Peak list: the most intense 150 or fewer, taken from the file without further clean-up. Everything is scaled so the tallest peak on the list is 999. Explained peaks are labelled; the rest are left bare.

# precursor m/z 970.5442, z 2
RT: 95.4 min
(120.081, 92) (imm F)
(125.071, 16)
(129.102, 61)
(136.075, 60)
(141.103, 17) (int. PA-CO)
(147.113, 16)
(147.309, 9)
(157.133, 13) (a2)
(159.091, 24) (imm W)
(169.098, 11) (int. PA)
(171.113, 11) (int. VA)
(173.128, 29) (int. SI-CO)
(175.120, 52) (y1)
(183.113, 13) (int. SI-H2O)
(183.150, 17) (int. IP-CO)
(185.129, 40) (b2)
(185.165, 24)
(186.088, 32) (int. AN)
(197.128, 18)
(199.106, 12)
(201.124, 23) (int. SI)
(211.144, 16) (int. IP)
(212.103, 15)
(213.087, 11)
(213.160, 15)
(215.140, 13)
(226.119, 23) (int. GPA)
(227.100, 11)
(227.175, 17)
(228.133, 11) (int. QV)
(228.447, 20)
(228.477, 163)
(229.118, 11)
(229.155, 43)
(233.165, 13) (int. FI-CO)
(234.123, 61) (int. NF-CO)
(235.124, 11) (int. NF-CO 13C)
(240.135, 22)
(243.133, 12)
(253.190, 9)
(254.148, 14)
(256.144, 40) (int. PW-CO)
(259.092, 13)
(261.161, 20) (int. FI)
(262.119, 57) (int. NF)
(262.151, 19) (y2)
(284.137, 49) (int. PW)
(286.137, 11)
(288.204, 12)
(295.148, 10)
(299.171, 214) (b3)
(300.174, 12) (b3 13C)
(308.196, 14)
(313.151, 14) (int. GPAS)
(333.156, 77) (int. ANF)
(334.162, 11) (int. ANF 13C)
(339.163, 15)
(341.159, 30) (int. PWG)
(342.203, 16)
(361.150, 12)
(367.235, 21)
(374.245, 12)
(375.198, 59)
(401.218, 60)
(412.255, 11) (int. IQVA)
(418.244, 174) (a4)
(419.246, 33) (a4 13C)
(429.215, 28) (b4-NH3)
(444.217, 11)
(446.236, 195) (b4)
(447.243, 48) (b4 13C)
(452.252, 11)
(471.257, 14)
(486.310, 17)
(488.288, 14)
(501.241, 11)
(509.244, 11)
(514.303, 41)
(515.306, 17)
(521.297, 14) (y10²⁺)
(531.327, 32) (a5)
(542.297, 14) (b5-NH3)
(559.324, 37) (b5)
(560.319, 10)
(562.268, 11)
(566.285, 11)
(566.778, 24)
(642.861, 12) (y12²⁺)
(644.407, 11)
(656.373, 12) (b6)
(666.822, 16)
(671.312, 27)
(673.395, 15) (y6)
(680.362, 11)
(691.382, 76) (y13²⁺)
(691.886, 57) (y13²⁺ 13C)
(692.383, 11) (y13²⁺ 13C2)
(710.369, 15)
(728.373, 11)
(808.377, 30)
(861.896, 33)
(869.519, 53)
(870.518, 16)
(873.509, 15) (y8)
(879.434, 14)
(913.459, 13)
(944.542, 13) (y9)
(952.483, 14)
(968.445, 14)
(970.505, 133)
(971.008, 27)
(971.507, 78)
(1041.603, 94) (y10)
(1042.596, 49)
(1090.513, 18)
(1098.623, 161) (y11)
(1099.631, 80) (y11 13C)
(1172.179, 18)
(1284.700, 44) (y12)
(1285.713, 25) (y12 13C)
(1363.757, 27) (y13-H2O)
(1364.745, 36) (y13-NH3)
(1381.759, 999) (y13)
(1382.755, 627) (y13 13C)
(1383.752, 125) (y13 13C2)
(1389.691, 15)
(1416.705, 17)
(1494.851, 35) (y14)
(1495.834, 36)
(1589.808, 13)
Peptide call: LANFIPWGPASIQVALSR, 0.99
PTMs: none; Formula: C91H142N24O23; Intensity explained: 70%; Backbone bonds with an ion: 12 of 17; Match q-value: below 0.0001; Neutral mass: 1939.074 Da

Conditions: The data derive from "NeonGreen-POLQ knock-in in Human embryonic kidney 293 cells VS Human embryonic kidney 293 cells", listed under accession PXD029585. Sample from Homo sapiens. Nuclear extracts (5 mg) immunoprecipitated with mNeonGreen-Trap magnetic agarose beads, on-bead trypsin/LysC digestion, C18 StageTip desalting; label-free nanoLC-MS/MS on Orbitrap Exploris 480. The sample: strain: HEK-293T; material: nuclear extract; extract: mNeonGreen-Trap immunoprecipitation. Protease for the digest: trypsin. Mass spectrometer: Orbitrap Exploris 480. Fragmentation method: HCD.